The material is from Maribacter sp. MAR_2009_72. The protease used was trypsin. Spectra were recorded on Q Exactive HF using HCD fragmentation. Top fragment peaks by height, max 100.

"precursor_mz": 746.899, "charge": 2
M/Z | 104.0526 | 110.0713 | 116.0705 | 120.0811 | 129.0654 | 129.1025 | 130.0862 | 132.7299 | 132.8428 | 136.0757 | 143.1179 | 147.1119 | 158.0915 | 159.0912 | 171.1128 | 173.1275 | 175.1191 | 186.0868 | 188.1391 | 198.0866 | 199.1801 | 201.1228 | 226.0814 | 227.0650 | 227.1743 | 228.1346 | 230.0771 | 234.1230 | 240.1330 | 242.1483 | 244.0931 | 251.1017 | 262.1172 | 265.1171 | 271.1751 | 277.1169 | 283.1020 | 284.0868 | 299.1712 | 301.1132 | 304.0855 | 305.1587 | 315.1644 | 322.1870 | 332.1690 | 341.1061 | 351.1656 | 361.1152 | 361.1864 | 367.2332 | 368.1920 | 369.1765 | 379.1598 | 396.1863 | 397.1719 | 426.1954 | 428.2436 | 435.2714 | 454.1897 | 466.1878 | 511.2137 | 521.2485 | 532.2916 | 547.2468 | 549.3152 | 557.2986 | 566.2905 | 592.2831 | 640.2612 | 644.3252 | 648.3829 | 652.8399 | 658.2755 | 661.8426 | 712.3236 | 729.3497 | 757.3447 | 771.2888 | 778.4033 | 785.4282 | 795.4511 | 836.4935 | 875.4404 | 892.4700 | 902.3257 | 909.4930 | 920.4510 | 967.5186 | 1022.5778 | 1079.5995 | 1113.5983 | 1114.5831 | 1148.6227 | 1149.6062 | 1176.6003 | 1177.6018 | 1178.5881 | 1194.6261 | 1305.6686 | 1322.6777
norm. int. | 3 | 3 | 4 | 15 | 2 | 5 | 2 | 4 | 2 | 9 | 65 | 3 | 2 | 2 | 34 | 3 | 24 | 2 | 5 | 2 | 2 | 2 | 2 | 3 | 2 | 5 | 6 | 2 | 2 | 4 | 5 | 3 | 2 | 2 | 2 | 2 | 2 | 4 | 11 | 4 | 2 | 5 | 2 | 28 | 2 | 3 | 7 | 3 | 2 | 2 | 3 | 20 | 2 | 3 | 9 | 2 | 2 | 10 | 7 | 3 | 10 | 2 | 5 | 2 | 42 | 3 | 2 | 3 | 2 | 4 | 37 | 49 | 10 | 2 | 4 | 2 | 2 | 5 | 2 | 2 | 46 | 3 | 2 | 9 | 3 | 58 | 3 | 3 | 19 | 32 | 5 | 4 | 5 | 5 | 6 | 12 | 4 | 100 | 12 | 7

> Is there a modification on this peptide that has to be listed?
Yep: deamidation on N4.

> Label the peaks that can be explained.
175.1191 [y1 +R] | 322.1870 [y2 +F] | 435.2714 [y3 +I] | 549.3152 [y4 +N] | 648.3829 [y5 +V] | 795.4511 [y6 +F] | 909.4930 [y7 +N] | 1022.5778 [y8 +L] | 1079.5995 [y9 +G] | 1194.6261 [y10 +N(deam)] | 1322.6777 [y11 +Q] | 661.8426 [y11++] | 171.1128 [b2 +GL] | 299.1712 [b3 +Q] | 158.0915 [y1-NH3] | 305.1587 [y2-NH3] | 532.2916 [y4-NH3] | 892.4700 [y7-NH3] | 1177.6018 [y10-NH3] | 1305.6686 [y11-NH3] | 396.1863 [b4-H2O] | 397.1719 [b4-NH3] | 454.1897 [b5-NH3] | 566.2905 [b6-H2O] | 143.1179 [a2] | 271.1751 [a3] | 228.1346 [int. LN] | 234.1230 [int. NF-CO] | 242.1483 [int. LQ] | 244.0931 [int. QN(deam)] | 262.1172 [int. NF] | 301.1132 [int. QN(deam)G] | 361.1864 [int. NFV] | 120.0811 [immonium F]

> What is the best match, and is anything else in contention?
GLQN(deam)GLNFVNIFR - confident, 99%

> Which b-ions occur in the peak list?
b2 and b3.